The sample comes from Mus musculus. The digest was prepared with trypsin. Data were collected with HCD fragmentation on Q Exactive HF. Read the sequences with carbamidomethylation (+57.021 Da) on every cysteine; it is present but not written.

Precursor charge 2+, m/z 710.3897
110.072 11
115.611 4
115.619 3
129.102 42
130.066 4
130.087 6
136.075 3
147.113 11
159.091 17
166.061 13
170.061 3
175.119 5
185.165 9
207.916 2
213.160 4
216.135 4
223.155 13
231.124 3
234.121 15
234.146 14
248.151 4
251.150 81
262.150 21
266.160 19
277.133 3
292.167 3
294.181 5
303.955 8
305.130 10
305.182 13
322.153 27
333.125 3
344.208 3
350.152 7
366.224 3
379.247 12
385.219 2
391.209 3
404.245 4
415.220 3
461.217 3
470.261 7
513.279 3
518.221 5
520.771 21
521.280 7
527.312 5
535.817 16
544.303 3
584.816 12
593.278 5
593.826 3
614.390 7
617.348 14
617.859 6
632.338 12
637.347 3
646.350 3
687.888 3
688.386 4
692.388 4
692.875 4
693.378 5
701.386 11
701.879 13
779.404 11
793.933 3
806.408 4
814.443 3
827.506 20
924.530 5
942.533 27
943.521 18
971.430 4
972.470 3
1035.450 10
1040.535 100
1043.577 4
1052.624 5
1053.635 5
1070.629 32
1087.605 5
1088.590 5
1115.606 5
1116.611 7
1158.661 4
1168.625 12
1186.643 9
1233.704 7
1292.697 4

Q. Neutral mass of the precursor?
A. The calculation (m/z − 1.00728) × 2 returns 1418.765 Da.

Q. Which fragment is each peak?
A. 129.10 [y1-H2O]; 130.09 [y1-NH3]; 136.08 [immonium Y]; 147.11 [y1]; 159.09 [immonium W]; 216.14 [y2-H2O]; 234.15 [y2]; 305.18 [y3]; 322.15 [a2]; 350.15 [b2]; 404.25 [y4]; 461.22 [b3-NH3]; 527.31 [y10-NH3(2+)]; 535.82 [y10(2+)]; 584.82 [b10-H2O(2+)]; 593.28 [b4]; 593.83 [b10(2+)]; 614.39 [y6]; 617.35 [y11(2+)]; 637.35 [b11(2+)]; 701.39 [parent-H2O(2+)]; 701.88 [parent-NH3(2+)]; 806.41 [b6]; 827.51 [y8]; 924.53 [y9-H2O]; 942.53 [y9]; 1052.62 [y10-H2O]; 1053.64 [y10-H2O iso1]; 1070.63 [y10]; 1087.61 [a9]; 1115.61 [b9]; 1116.61 [b9 iso1]; 1168.63 [b10-H2O]; 1186.64 [b10]; 1233.70 [y11]

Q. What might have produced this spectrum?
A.
  WYKDGRPLVASK: 0.99

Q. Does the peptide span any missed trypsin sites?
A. 1 missed, following K3.

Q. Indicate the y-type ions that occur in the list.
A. y1, y2, y3, y4, y6, y8, y9, y10 and y11.

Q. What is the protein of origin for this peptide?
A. Titin (Ttn, A2ASS6), residues 4938 to 4949.